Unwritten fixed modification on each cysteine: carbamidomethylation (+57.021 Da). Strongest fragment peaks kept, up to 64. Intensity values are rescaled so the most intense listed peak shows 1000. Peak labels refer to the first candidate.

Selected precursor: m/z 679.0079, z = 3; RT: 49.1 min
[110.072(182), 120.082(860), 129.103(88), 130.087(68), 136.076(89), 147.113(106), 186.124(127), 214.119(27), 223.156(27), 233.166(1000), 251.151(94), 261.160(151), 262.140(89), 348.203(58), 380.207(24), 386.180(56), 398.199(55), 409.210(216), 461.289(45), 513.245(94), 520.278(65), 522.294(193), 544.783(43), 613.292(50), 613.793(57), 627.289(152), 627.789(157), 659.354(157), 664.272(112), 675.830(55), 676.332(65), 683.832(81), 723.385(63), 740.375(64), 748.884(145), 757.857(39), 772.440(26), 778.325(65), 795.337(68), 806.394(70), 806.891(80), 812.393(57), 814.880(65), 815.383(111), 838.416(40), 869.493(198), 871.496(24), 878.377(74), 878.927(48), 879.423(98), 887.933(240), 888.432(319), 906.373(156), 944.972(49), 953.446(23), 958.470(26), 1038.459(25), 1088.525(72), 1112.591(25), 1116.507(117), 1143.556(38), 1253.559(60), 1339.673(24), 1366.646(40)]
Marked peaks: 233.17 = a(2), 120.08 = imm F, 888.43 = y(15)²⁺ iso1, 887.93 = y(15)²⁺, 409.21 = y(3), 869.49 = y(7), 522.29 = y(4), 110.07 = imm H, 659.35 = y(5), 261.16 = b(2), 748.88 = y(13)²⁺, 147.11 = y(1), 879.42 = y(15)-NH3²⁺, 251.15 = int(LH), 513.25 = int(HIFD), 136.08 = imm Y, 262.14 = y(2), 129.10 = y(1)-H2O, 806.89 = y(14)²⁺ iso1, 806.39 = y(14)²⁺, 130.09 = y(1)-NH3, 740.38 = y(13)-NH3²⁺, 723.39 = int(PLHIFD), 348.20 = int(PLH), 386.18 = int(DGRG), 878.93 = b(15)-NH3²⁺, 461.29 = int(PLHI), 223.16 = int(LH-CO), 772.44 = y(6), 1038.46 = b(9)
Proposed sequence: FIYDGRGDNQPLHIFDK (99%)
Molecular formula: C93H135N25O27
Error: +2.9 ppm
Explained intensity: 69%
Protein's organism: Homo sapiens
Stretches of unproven order: F1-I2, G5-N9

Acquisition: Sample: Homo sapiens. Fragmented by HCD.